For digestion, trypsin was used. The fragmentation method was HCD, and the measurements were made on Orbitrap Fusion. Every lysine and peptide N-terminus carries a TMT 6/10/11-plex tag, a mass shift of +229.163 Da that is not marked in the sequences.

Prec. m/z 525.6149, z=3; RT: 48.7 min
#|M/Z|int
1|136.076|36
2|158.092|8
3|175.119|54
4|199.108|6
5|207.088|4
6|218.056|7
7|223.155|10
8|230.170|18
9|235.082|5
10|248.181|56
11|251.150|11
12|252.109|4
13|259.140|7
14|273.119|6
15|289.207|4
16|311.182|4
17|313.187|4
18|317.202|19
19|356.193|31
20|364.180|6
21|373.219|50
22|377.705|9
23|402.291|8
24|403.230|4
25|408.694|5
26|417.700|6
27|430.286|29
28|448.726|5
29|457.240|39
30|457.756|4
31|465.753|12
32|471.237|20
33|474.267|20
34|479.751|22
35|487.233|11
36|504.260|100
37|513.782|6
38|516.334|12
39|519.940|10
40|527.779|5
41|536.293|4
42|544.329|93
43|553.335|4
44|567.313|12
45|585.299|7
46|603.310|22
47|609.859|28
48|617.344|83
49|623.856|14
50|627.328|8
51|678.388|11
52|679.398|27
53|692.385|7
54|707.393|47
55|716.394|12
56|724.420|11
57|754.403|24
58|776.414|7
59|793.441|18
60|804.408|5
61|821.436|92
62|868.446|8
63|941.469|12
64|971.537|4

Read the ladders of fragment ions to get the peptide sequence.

The precursor has m/z 525.6149 and charge 3+, which gives a neutral mass of 1573.823 Da.

y ions in order from the C-terminus, measured from water plus a proton (19.018):
y1 175.119: +156.101 = R
y3 373.219: +198.100 = perhaps P + T (order unknown)
y4 504.260: +131.041 = M
y5 617.344: +113.084 = L/I
y6 754.403: +137.059 = H
y7 868.446: +114.043 = N
Remainder from the last y ion to MH+: 706.38 = a gap of unknown composition

We read the b series from the N-terminus, starting from a proton (1.007):
b1 317.202: +316.195 = S with the terminal +229.16
b2 430.286: +113.084 = L/I
b3 544.329: +114.043 = N
b4 707.393: +163.064 = Y
b5 821.436: +114.043 = N

Putting the steps together: SLNYNHLM{198.100}R. This is not a full sequence. Leu and Ile weigh the same, so both are written L.

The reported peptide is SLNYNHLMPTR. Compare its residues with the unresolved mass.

PT accounts for the 198.100 gap (calc. 198.100).
The whole peptide comes to 1573.824 Da, against 1573.823 measured.

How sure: confident, 99%
Matched peaks: 504.26 (y4), 544.33 (b3), 821.44 (b5), 617.34 (y5), 175.12 (y1), 373.22 (y3), 707.39 (b4), 136.08 (immonium Y), 356.19 (y3-NH3), 430.29 (b2), 679.40 (a4), 754.40 (y6), 479.75 (b6 2+), 471.24 (b6-NH3 2+), 317.20 (b1), 793.44 (a5), 230.17 (whole tag), 941.47 (b6-NH3), 516.33 (a3), 487.23 (y4-NH3), 251.15 (internal HL), 223.16 (internal HL-CO), 519.94 (p-NH3 3+), 377.71 (y6 2+), 868.45 (y7), 158.09 (y1-NH3), 402.29 (a2), 259.14 (y2-NH3), 199.11 (internal PT), 804.41 (b5-NH3), 527.78 (b7-NH3 2+), 252.11 (internal NH), 289.21 (a1), 536.29 (b7 2+)